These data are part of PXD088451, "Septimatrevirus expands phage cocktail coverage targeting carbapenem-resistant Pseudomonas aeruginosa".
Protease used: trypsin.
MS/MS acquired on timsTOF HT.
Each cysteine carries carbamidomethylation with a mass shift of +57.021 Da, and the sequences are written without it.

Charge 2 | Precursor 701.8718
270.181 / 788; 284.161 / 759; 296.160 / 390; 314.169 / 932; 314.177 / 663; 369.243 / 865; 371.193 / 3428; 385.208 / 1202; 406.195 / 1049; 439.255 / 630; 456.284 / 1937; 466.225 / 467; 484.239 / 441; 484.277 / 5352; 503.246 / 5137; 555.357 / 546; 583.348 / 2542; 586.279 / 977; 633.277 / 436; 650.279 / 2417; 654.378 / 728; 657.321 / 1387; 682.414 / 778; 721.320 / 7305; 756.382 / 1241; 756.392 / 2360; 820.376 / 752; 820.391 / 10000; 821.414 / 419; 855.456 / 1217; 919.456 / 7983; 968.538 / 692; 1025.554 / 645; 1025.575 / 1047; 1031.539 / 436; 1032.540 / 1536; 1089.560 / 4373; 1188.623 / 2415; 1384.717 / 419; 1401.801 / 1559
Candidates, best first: {"DVVGLVVAM[+15.9949]PDGSK": "99%"}
Modified residues: oxidation on M9; Chemical formula: C60H103N15O21S; Precursor mass error: +8.3 ppm
Identified fragments: 406.195 = y4, 503.246 = y5, 650.279 = y6, 721.320 = y7, 820.391 = y8, 919.456 = y9, 1032.540 = y10, 1089.560 = y11, 1188.623 = y12, 314.169 = b3, 371.193 = b4, 484.277 = b5, 583.348 = b6, 682.414 = b7, 657.321 = y7-CH4SO, 756.392 = y8-CH4SO, 855.456 = y9-CH4SO, 968.538 = y10-CH4SO, 296.160 = b3-H2O, 456.284 = a5, 270.181 = int. VGL